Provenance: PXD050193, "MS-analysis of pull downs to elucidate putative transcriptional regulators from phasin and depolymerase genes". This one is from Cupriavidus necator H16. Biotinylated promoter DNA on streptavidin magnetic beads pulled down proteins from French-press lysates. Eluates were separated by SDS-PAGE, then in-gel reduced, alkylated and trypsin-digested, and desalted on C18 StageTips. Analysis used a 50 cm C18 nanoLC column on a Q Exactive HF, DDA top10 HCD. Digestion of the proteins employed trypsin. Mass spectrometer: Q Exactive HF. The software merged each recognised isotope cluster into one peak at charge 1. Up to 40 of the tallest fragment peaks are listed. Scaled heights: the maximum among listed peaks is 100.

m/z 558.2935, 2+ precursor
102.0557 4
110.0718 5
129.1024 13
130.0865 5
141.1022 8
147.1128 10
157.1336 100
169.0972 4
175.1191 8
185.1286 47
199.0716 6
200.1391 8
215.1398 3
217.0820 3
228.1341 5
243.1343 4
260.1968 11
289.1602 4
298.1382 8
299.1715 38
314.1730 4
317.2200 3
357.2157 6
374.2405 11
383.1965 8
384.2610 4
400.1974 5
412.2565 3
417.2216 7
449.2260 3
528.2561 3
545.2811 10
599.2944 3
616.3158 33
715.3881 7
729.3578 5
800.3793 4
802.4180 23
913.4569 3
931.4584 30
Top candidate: AIESVAQQNR
Assignment confidence: 0.99
Other candidates: none
Mods: none
Chemical formula: C45H78N16O17
Calculated mass: 1114.5731 Da
Precursor mass error: -0.6 ppm
Backbone bonds with an ion: 8 of 9
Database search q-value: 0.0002
From protein: Chaperone SurA (surA, Q0KEA9)
Organism: Cupriavidus necator
Order not shown by the fragments: A1-I2
Marked peaks:
m/z 102.06: imm E
m/z 157.13: a2
m/z 175.12: y1
m/z 185.13: b2
m/z 199.07: int. ES-18
m/z 215.14: int. IE-28
m/z 217.08: int. ES
m/z 243.13: int. IE
m/z 289.16: y2
m/z 299.17: int. VAQ
m/z 314.17: b3
m/z 383.20: b4-18
m/z 400.20: y3-17
m/z 417.22: y3
m/z 528.26: y4-17
m/z 545.28: y4
m/z 599.29: y5-17
m/z 616.32: y5
m/z 715.39: y6
m/z 802.42: y7
m/z 913.46: y8-18
m/z 931.46: y8